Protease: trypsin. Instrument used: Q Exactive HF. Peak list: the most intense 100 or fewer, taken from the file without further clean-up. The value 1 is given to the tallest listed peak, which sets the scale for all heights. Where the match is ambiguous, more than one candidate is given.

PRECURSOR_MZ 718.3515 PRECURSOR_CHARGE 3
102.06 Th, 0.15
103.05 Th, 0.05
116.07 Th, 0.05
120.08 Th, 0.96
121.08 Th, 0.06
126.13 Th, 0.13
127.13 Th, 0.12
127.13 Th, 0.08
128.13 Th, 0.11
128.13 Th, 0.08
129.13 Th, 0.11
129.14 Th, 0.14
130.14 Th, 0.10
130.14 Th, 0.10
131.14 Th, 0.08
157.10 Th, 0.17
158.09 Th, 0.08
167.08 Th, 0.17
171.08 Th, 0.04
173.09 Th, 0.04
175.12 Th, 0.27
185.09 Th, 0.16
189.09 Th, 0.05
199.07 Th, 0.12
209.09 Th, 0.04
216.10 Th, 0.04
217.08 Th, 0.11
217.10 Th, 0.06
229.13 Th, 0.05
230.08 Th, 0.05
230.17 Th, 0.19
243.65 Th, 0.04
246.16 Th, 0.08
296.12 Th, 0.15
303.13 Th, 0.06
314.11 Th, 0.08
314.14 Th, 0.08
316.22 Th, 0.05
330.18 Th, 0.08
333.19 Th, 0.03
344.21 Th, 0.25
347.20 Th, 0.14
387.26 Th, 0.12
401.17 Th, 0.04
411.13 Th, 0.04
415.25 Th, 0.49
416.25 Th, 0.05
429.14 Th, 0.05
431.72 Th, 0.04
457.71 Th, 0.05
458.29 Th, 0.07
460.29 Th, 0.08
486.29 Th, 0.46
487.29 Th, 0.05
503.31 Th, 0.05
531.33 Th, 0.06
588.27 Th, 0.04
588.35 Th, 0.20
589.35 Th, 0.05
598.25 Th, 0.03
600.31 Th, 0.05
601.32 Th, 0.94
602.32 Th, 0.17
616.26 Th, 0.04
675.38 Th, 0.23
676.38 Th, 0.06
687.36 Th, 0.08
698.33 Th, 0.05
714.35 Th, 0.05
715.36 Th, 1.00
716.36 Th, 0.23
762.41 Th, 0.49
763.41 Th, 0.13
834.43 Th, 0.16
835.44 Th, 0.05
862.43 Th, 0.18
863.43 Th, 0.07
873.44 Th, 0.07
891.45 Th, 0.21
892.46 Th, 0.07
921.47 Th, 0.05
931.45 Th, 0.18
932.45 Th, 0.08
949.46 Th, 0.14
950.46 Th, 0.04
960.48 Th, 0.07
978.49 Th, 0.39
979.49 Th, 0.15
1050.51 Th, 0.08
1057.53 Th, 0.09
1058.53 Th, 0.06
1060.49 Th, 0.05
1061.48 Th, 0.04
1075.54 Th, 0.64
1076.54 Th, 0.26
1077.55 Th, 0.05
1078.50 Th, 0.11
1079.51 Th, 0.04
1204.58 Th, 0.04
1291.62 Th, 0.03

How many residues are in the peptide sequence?
Residue count: 19.

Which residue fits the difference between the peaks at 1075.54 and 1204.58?
The residue matching the gap of 129.04 is glutamate (E), residue mass 129.04.

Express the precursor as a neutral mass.
A neutral mass of 2152.033 Da follows from (m/z − 1.00728) × 3.

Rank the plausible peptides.
[+229.1629]-NAADNFSEPSESSGAITAR - confident, 99%

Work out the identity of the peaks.
y1	175.12
y2	246.16
y3	347.20
y4	460.29
y5	531.33
y6	588.35
y7	675.38
y8	762.41
y9	891.45
y10	978.49
y11	1075.54
y12	1204.58
y13	1291.62
b1	344.21
b2	415.25
b3	486.29
b4	601.32
b5	715.36
b6	862.43
b7	949.46
b8	1078.50
y1-NH3	158.09
y2-NH3	229.13
y3-NH3	330.18
y9-H2O	873.44
y10-H2O	960.48
y11-H2O	1057.53
b5-NH3	698.33
b7-H2O	931.45
b8-H2O	1060.49
a1	316.22
a2	387.26
a3	458.29
a5	687.36
a6	834.43
a7	921.47
a8	1050.51
int PS-CO	157.10
int PS-H2O	167.08
int TA	173.09
int PS	185.09
int SE-CO	189.09
int SE-H2O	199.07
int SGA	216.10
int SE	217.08
int DN	230.08
int SEP-H2O	296.12
int SSGA	303.13
int SEP	314.14
int SEPS	401.17
immonium E	102.06
immonium F	120.08
whole tag	230.17
tag reporter	126.13
tag reporter	127.13
tag reporter	127.13
tag reporter	128.13
tag reporter	128.13
tag reporter	129.13
tag reporter	129.14
tag reporter	130.14
tag reporter	130.14
tag reporter	131.14
immonium F isotope	121.08
b2 isotope	416.25
b3 isotope	487.29
y6 isotope	589.35
b4 isotope	602.32
y7 isotope	676.38
b5 isotope	716.36
y8 isotope	763.41
a6 isotope	835.44
b6 isotope	863.43
y9 isotope	892.46
b7-H2O isotope	932.45
b7 isotope	950.46
y10 isotope	979.49
y11-H2O isotope	1058.53
b8-H2O isotope	1061.48
y11 isotope	1076.54
y11 2nd isotope	1077.55
b8 isotope	1079.51

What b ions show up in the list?
b1, b2, b3, b4, b5, b6, b7 and b8.

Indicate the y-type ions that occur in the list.
y1, y2, y3, y4, y5, y6, y7, y8, y9, y10, y11, y12 and y13.